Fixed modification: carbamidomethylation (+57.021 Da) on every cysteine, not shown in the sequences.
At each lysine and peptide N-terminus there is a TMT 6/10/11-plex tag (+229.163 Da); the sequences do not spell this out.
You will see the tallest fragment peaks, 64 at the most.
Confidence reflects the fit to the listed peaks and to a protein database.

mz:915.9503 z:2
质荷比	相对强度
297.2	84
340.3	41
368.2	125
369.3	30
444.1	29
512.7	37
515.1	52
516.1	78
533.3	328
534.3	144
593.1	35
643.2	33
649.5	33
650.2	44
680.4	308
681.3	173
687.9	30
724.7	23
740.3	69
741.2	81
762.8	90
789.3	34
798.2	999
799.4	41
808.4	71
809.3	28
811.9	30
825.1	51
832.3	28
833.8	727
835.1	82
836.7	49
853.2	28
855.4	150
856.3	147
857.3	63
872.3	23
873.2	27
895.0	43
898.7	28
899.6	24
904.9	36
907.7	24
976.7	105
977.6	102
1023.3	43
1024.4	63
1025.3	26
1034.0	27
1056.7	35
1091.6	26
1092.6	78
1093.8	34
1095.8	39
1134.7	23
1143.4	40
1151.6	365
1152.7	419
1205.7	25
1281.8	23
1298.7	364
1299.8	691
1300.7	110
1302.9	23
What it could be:
1) DFTFDPAQFPQAAF (90%)
Mods: only the fixed ones
Precursor mass error: +1.8 ppm
Species: Paratrimastix pyriformis
Precursor neutral mass: 1829.886 Da
Fragment assignments: b8 (1151.6), b9 (1298.7), y5 (533.3), y6 (680.4), y6 isotope (681.3), b5 (855.4), y5 isotope (534.3), y9 (976.7), y7 (808.4), b4 (740.3), y7 isotope (809.3), y10 (1091.6), b8-NH3 (1134.7)

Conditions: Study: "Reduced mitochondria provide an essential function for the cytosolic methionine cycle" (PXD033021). The sample was sourced from Paratrimastix pyriformis. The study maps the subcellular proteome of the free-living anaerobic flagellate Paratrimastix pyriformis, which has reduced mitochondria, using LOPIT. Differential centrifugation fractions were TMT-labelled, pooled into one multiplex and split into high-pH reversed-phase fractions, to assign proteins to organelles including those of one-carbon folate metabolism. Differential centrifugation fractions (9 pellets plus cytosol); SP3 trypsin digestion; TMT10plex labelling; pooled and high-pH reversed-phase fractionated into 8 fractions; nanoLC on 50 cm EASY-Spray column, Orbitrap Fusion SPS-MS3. Sample details: material: cells; tmt channels: differential centrifugation subcellular fractions (LOPIT). The digesting enzyme was trypsin. The mass spectrometer used was Orbitrap Fusion, with CID as the fragmentation method. MS2 resolution: low (0.5 m/z tolerance).